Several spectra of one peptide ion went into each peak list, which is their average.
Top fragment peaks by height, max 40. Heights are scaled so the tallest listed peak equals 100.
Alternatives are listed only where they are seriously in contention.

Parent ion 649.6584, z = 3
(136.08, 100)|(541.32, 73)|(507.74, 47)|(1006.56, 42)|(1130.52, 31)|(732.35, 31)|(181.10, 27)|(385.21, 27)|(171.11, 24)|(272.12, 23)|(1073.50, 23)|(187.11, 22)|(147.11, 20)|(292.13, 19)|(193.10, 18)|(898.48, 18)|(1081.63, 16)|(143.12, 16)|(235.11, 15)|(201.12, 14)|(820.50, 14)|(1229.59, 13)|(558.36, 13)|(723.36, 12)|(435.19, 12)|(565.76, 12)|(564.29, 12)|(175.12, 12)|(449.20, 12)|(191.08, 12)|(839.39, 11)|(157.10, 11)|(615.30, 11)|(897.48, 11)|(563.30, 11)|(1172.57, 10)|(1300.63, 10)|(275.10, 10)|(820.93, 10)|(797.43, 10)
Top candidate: LGVDVYAVSTDTHFTH(cam)K [low] / LGVDVYAVSTDTH(cam)FTHK [very low] / LGVDVYAVSTD(cam)THFTHK [very low]
Annotated peaks (first sequence): 147.11 -> y_1+, 1130.52 -> y_9+, 565.76 -> y_9++, 1229.59 -> y_10+, 615.30 -> y_10++, 1300.63 -> y_11+, 732.35 -> y_12++, 839.39 -> y_14++, 171.11 -> b_2+, 385.21 -> b_4+, 143.12 -> a_2+, 272.12 -> GVD internal, 449.20 -> DVYA internal, 136.08 -> Imm-Y

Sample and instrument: Biological source: Escherichia coli. The peptide ions were fragmented by HCD.